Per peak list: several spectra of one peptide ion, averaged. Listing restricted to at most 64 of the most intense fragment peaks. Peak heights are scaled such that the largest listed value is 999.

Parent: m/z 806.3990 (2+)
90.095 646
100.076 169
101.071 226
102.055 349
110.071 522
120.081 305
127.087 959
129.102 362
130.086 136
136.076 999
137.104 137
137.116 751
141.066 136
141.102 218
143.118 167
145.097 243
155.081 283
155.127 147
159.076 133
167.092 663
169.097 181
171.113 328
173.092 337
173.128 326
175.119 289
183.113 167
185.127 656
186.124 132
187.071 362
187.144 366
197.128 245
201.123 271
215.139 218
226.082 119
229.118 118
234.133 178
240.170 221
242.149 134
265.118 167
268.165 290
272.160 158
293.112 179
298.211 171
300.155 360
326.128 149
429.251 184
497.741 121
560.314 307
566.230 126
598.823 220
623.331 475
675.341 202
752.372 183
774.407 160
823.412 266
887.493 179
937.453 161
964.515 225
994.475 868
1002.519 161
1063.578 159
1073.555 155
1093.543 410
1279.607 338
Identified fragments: 173.092 is b2 +AT | 155.081 is b2-H2O | 268.165 is b3-H2O | 145.097 is a2 | 102.055 is immonium E | 110.071 is immonium H
Top hit: ATLGEVGNAEHM[Carbamidomethyl]LR[Carbamidomethyl]
Match confidence: 35%
Other contenders: ATLGEVGNAEH[Carbamidomethyl]MLR[Carbamidomethyl] [15%]; ATLGE[Carbamidomethyl]VGNAEHMLR[Carbamidomethyl] [5%]
Too few site-determining ions to place the modification firmly.

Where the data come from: Source species: Escherichia coli. Fragmentation used: HCD.